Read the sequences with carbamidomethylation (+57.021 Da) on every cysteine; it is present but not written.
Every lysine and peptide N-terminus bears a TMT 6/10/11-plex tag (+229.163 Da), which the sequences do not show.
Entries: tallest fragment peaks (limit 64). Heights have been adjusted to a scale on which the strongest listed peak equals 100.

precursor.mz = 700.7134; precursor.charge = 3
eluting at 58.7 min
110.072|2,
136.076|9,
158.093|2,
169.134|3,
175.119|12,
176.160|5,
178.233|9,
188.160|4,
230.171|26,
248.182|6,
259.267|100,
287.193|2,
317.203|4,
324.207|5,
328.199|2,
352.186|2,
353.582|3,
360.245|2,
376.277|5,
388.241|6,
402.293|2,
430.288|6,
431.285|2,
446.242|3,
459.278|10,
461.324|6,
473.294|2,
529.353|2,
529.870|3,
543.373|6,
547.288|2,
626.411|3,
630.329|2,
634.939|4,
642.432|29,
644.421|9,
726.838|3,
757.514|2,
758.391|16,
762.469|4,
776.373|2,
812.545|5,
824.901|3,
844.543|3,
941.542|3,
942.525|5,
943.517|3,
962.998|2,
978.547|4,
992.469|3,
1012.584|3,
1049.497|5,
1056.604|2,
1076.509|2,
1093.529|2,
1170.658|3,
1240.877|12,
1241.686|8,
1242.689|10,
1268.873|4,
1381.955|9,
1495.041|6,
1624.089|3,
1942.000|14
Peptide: SLLTLSYSDEDKDR
Posterior probability: 0.99
Mods: only the fixed ones | Chemical formula: C85[13C]8H152N20[15N]2O32 | Error: +1.5 ppm | Intensity explained: 21% | Bonds covered: 9 of 13 | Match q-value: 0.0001 | From protein: Teichuronic acid biosynthesis protein TuaF (tuaF, O32269) | Observed mass: 2099.118 Da
Annotated peaks:
Imm-Y 136.076
y1-NH3+ 158.093
y1+ 175.119
cleaved tag 230.171
b1+ 317.203
y3++ 324.207
a2+ 402.293
b2+ 430.288
y5++ 446.242
b3+ 543.373
b4-H2O+ 626.411
b4+ 644.421
b6+ 844.543
y7-NH3+ 1076.509
y7+ 1093.529
Looks chimeric with: KNKPILLEVEPVDEDDTDTEKR, 5+, precursor 700.80. Ions: y4+ 762.469, y6+ 978.547, b5+ 1268.873, b6+ 1381.955, b7+ 1495.041, b8+ 1624.089

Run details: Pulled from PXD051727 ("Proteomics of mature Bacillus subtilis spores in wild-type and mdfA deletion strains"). The specimen is from Bacillus subtilis PY79. Enzymatic digestion was performed using trypsin. MS used: Orbitrap Fusion.